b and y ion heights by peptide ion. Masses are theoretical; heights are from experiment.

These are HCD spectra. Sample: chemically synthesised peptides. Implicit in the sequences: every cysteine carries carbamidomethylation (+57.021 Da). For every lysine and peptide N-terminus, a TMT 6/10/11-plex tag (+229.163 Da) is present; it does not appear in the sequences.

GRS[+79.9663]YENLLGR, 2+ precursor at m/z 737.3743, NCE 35
175.119	100	y1
232.140	35	y2
287.192	17	b1
345.224	21	y3
443.293	55	b2
451.702	10	b5(2+)
458.309	20	y4
508.724	27	b6(2+)
565.266	22	b7(2+)
572.352	60	y5
701.394	19	y6
864.457	46	y7

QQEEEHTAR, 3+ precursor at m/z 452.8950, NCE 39
175.119	58	y1
242.635	34	y4(2+)
246.156	31	y2
347.204	100	y3
358.229	66	b1
484.263	63	y4
486.287	59	b2
613.305	30	y5
615.330	57	b3
742.348	17	y6
744.373	48	b4
871.390	11	y7
873.415	30	b5

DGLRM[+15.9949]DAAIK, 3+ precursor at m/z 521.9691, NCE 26
245.184	1	y2(2+)
336.206	16	b4(2+)
345.197	14	b1
376.276	22	y1
402.219	1	b2
409.723	5	b5(2+)
467.237	100	b6(2+)
489.360	19	y2
502.755	10	b7(2+)
515.303	5	b3
538.274	6	b8(2+)
560.397	18	y3
581.844	1	y8(2+)
594.816	6	b9(2+)
610.355	20	y9(2+)
631.434	58	y4
671.404	6	b4
746.461	5	y5
893.496	3	y6

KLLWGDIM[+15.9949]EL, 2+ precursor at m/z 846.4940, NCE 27
408.180	18	y3
521.264	6	y4
528.852	4	b5(2+)
586.366	82	b6(2+)
587.428	5	b1
642.908	36	b7(2+)
693.312	4	y6
700.512	7	b2
716.425	65	b8(2+)
780.947	100	b9(2+)
813.596	12	b3
879.392	9	y7
992.476	2	y8
999.676	11	b4
1056.697	2	b5
1171.724	11	b6
1284.808	12	b7
1431.843	2	b8

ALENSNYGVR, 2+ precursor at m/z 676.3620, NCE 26
175.119	100	y1
301.207	83	b1
331.209	12	y3
414.291	44	b2
494.272	14	y4
543.334	68	b3
608.315	10	y5
657.377	22	b4
695.347	14	y6
744.409	17	b5
809.390	64	y7
858.452	54	b6
938.433	46	y8
1021.515	39	b7
1051.517	69	y9
1078.537	47	b8
1177.605	56	b9